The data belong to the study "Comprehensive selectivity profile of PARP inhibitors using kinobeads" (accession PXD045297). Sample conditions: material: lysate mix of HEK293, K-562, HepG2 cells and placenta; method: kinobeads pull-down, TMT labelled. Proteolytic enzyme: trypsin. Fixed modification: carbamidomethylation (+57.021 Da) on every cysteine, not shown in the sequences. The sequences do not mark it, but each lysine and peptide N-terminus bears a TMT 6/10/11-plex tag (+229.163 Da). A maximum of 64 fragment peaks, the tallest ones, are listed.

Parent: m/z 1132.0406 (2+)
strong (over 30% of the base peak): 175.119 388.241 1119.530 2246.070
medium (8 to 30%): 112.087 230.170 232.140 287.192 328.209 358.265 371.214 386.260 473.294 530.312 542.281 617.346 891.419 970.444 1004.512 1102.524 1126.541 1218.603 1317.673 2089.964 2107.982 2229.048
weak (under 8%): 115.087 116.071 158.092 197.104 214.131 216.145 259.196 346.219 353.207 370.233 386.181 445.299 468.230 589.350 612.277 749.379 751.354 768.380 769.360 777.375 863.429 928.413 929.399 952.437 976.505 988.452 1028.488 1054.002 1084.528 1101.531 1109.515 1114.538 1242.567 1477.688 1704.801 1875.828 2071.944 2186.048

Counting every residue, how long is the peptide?
Peptide length = 19 residues.

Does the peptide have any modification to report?
No modification to report.

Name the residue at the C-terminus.
R, arginine.

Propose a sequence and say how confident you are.
GVSGSCNIDVVCPEGDGRR
Probability: 0.99

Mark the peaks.
- y1, 175.12
- y3, 388.24
- b1, 287.19
- b2, 386.26
- b3, 473.29
- b4, 530.31
- b5, 617.35
- b6, 777.38
- b7, 891.42
- b8, 1004.51
- b9, 1119.53
- b10, 1218.60
- b11, 1317.67
- b12, 1477.69
- b16, 1875.83
- y1-NH3, 158.09
- y3-H2O, 370.23
- y3-NH3, 371.21
- y5-H2O, 542.28
- y7-H2O, 768.38
- y7-NH3, 769.36
- y8-H2O, 928.41
- y8-NH3, 929.40
- y10-H2O, 1126.54
- b9-H2O, 1101.53
- b18-NH3, 2071.94
- a1, 259.20
- a2, 358.27
- a3, 445.30
- a5, 589.35
- a6, 749.38
- a7, 863.43
- a8, 976.51
- int GR, 214.13
- int GDGR, 386.18
- int PEGDGR, 612.28
- Imm-R-NH3, 112.09
- intact tag, 230.17